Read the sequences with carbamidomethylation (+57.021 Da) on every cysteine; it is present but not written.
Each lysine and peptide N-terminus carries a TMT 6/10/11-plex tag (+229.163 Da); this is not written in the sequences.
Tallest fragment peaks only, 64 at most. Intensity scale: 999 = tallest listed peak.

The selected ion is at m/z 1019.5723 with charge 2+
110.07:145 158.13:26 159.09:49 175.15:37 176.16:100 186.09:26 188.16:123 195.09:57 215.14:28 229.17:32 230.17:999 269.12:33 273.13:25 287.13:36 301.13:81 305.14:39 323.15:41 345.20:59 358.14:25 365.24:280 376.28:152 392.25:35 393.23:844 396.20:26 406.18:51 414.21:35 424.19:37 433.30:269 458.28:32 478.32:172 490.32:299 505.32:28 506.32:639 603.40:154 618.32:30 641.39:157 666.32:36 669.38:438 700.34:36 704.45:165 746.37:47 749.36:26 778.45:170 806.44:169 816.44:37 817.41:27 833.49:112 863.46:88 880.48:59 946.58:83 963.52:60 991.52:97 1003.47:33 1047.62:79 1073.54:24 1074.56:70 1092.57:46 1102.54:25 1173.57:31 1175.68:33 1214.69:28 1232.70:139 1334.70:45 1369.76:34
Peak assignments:
  230.17 intact tag
  393.23 b1
  506.32 b2
  669.38 b3
  490.32 y3
  365.24 a1
  433.30 y2
  478.32 a2
  778.45 a4
  806.44 b4
  704.45 y5
  641.39 a3
  603.40 y4
  376.28 y1
  110.07 immonium H
  1232.70 y10
  833.49 y6
  991.52 b6
  863.46 b5
  946.58 y7
  301.13 int. YH
  1047.62 y8
  1074.56 b7-H2O
  963.52 a6
  195.09 int. HG
  1092.57 b7
  1334.70 b9
  323.15 int. HGQ
  424.19 int. HGQT
  287.13 int. GQT
  414.21 int. LYH
  1369.76 y11
  1175.68 y9
  269.12 int. GQT-H2O
  215.14 int. TL
  1214.69 y10-H2O
  186.09 int. GQ
  273.13 int. YH-CO
Best candidate: YLYHGQTLETLGGK, 0.99
Mods: only the fixed ones
Formula: C88[13C]8H150N20[15N]2O26
Theoretical neutral mass: 2037.1301 Da
Mass error: -0.0 ppm
Intensity explained: 86%
Backbone bonds with an ion: 13 of 13
From protein: Transforming growth factor-beta-induced protein ig-h3 (TGFBI, Q15582)
Protein positions: 448-461
Organism: Homo sapiens
Neutral mass: 2037.130 Da

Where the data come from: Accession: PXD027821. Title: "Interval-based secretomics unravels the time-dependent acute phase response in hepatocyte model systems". The sample was sourced from Homo sapiens. Experimental condition: material: secretome (cell culture supernatant). For digestion, trypsin was used. MS instrument: Q Exactive.